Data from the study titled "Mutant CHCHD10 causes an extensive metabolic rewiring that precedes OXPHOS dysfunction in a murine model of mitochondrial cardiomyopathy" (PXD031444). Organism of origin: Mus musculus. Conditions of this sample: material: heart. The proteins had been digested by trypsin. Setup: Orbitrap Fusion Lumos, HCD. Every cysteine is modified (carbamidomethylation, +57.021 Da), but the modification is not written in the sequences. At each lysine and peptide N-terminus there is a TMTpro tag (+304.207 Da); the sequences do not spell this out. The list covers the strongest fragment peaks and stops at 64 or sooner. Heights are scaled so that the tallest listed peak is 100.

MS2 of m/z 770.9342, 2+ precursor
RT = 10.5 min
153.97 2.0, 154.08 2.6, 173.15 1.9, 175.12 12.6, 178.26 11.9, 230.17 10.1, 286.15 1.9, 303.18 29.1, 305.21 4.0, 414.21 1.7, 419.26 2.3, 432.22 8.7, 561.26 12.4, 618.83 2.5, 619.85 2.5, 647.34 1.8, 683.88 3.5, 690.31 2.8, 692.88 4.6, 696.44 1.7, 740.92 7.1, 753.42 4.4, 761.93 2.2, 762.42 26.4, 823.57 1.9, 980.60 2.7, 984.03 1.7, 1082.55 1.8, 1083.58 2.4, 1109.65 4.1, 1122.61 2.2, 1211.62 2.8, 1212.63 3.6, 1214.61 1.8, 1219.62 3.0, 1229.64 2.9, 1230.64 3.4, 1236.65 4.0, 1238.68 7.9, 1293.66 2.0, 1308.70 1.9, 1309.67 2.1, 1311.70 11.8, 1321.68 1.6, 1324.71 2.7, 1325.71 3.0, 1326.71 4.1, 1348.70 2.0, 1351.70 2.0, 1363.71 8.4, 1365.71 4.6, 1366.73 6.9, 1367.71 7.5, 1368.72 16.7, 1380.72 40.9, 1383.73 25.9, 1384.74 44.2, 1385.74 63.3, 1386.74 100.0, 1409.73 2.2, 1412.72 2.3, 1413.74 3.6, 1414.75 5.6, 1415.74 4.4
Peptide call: NKEEEQR - 99%
Mods: only the fixed ones; Calculated mass: 1539.8502 Da; Precursor mass error: +2.4 ppm; Cleavages seen: 6 of 6; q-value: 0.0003; Protein match: Optic atrophy 3 protein homolog (Opa3, Q505D7); Measured neutral mass: 1539.854 Da; Residues the ladder does not order: none
Ion assignments: 175.12 [y1], 286.15 [y2-NH3], 303.18 [y2], 305.21 [tag ion], 414.21 [y3-H2O], 419.26 [b1], 432.22 [y3], 561.26 [y4], 619.85 [b5^2], 683.88 [b6^2], 690.31 [y5], 761.93 [precursor-H2O^2], 762.42 [precursor-NH3^2], 823.57 [a2], 980.60 [b3], 1109.65 [b4], 1122.61 [y6], 1238.68 [b5]